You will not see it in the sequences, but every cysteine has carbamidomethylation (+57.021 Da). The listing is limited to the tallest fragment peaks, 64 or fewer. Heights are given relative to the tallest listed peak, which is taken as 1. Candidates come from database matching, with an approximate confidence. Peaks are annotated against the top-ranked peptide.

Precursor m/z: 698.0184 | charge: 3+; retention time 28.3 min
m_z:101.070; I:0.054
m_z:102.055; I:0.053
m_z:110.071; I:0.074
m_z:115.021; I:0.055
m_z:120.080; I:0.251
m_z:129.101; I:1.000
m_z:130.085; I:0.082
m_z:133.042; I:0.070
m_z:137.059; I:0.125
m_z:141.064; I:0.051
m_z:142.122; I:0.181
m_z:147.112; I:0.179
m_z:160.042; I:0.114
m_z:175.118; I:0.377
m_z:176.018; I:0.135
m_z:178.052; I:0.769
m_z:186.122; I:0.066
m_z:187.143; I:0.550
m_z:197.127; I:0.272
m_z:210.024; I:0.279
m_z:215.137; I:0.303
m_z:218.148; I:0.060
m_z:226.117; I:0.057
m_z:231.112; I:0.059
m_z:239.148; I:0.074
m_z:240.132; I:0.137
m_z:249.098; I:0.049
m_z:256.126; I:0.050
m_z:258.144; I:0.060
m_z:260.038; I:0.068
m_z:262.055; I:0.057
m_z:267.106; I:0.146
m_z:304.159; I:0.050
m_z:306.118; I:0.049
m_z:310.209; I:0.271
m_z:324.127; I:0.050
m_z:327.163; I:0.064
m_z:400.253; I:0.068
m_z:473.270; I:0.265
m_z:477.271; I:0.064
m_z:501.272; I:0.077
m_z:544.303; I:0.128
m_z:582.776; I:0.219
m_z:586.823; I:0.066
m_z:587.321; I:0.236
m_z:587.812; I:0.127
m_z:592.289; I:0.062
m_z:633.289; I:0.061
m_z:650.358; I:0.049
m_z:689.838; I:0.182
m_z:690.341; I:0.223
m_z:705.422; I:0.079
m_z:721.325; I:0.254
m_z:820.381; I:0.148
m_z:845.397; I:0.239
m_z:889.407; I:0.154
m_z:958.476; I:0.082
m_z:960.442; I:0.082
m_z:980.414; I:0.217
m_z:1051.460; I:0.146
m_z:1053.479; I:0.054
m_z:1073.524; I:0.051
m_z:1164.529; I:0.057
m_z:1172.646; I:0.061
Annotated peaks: Imm-Q 101.070, Imm-E 102.055, b2-H2O++ 120.080, y1-H2O 129.101, y1-NH3 130.085, y1 147.112, y2 218.148, b2-H2O 239.148, b2-NH3 240.132, y5 473.270, y6 544.303, y9 845.397, y10 958.476
Putative peptide: KQFETSDGKLLGEDAPSAAK, probability 90%
Modifications: none
Intensity explained: 27%
Backbone bonds with an ion: 6 of 19
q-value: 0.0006
Source protein: ATP synthase subunit alpha (atpA, Q9K4D5)
Position in protein: 510-529
Taxon: Streptomyces coelicolor
Observed mass: 2091.033 Da
Order not fixed by the main ion series: K1-L10, G12-D14, P16-A18

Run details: The sample was taken from Streptomyces coelicolor A3(2). Conditions of this sample: strain: A3(2); material: 70S ribosome fraction; genotype: wblC deletion mutant; treatment: tetracycline; dose: 0.25 µg/ml; time: 2 h. Cleaved with trypsin. Fragmentation was carried out by HCD, with Q Exactive as the instrument.